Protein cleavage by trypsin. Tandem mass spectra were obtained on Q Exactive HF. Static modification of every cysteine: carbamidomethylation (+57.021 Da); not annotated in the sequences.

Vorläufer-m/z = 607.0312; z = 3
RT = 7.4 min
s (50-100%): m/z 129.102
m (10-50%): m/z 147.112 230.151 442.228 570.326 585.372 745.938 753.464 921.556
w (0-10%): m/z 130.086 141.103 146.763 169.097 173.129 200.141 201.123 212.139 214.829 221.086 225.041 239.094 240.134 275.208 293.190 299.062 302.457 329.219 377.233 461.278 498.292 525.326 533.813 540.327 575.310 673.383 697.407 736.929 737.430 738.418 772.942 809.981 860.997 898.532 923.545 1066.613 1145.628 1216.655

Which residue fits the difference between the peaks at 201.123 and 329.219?
The peaks are 128.096 apart, matching lysine (K) with residue mass 128.095.

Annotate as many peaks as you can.
129.10 (y1-18), 130.09 (y1-17), 141.10 (internal-PA-28), 147.11 (y1), 169.10 (internal-PA), 173.13 (a2), 200.14 (internal-AK), 201.12 (b2), 212.14 (internal-TK-18), 230.15 (internal-TK), 240.13 (internal-APA), 275.21 (y2), 293.19 (y6^2), 329.22 (b3), 377.23 (y8^2), 442.23 (internal-KPSE), 461.28 (y10^2), 498.29 (b9^2), 525.33 (y11^2), 533.81 (b10^2), 540.33 (y16^3), 570.33 (internal-PSEKK), 585.37 (y6), 697.41 (y14^2), 736.93 (y15-18^2), 737.43 (b15^2), 745.94 (y15^2), 753.46 (y8), 772.94 (b16^2), 809.98 (y16^2), 898.53 (b8), 921.56 (y10), 1066.61 (b10)

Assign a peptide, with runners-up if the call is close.
VTKPSEKKPAPAPAAAKK
Confidence in the match: 99%